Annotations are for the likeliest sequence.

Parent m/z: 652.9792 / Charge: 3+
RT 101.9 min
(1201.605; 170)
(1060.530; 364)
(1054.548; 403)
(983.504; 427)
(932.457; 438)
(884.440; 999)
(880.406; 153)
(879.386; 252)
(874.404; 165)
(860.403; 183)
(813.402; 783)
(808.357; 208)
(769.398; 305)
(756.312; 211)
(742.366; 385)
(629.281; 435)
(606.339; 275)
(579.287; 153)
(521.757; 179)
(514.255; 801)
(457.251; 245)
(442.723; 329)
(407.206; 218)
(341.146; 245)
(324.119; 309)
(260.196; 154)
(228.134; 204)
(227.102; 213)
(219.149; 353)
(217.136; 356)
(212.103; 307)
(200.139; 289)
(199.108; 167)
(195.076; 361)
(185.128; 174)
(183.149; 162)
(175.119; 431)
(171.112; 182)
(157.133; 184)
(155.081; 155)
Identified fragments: 884.440 = y(8); 514.255 = y(4); 813.402 = y(7); 629.281 = y(5); 175.119 = y(1); 983.504 = y(9); 1054.548 = y(10); 742.366 = y(6); 195.076 = b(2)-17; 442.723 = y(8)^2; 324.119 = b(3)-17; 212.103 = b(2); 341.146 = b(3); 407.206 = y(7)^2; 227.102 = int PE; 756.312 = b(7); 157.133 = int AL-28; 171.112 = int AV; 185.128 = int AL; 1201.605 = y(11); 199.108 = int PE-28
ID: NPEASQEFAVAALDHAMR (prob. 0.99)
Mods: none
Calculated monoisotopic mass: 1955.9160 Da
Precursor mass error: -0.1 ppm
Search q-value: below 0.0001
Protein match: Amidohydrolase domain protein (SPO0955, Q5LUU7)
Neutral mass: 1955.916 Da

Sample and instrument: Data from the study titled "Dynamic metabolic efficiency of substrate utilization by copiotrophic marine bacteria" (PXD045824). Species in the dataset: Alteromonas macleodii and Ruegeria pomeroyi DSS-3. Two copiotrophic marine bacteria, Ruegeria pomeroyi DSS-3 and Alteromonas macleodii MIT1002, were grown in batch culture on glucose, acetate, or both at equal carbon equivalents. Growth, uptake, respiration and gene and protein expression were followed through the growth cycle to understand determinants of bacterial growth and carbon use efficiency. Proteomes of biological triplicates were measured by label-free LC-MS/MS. Proteolysis was carried out with trypsin. Measurements were performed with Orbitrap Fusion as the instrument.